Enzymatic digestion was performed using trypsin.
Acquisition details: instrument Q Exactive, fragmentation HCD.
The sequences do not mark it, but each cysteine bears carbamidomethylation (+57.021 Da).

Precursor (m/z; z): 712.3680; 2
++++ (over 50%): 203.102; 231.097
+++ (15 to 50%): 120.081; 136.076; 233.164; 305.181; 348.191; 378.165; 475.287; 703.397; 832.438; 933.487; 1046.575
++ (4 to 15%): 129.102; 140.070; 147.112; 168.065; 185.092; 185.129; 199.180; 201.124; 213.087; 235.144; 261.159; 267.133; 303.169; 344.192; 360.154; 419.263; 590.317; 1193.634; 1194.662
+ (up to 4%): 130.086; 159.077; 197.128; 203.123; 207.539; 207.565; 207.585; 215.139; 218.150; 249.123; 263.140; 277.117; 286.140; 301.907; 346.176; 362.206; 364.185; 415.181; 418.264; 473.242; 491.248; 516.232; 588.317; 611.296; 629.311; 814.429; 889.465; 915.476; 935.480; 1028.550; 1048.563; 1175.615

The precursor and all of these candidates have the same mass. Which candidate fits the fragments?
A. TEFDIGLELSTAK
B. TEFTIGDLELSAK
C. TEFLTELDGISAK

Selected: C, TEFLTELDGISAK. Match counts for b and y ions: 6 for A, 9 for B and 14 for C.

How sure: 0.99
Marked peaks: 120.08: imm(F); 129.10: y1-H2O; 130.09: y1-NH3; 147.11: y1; 159.08: int. SA; 197.13: int. LT-H2O; 201.12: y2-NH3; 203.10: a2; 213.09: b2-H2O; 215.14: int. LT; 218.15: y2; 231.10: b2; 233.16: int. FL-CO; 249.12: int. EF-CO; 261.16: int. FL; 277.12: int. EF; 286.14: int. LDG; 305.18: y3; 360.15: b3-H2O; 362.21: int. FLT; 378.17: b3; 415.18: int. ELDG; 418.26: y4; 473.24: b4-H2O; 475.29: y5; 491.25: b4; 588.32: y11-H2O(2+); 590.32: y6; 703.40: y7; 814.43: y8-H2O; 832.44: y8; 915.48: y9-H2O; 933.49: y9; 1028.55: y10-H2O; 1046.58: y10; 1193.63: y11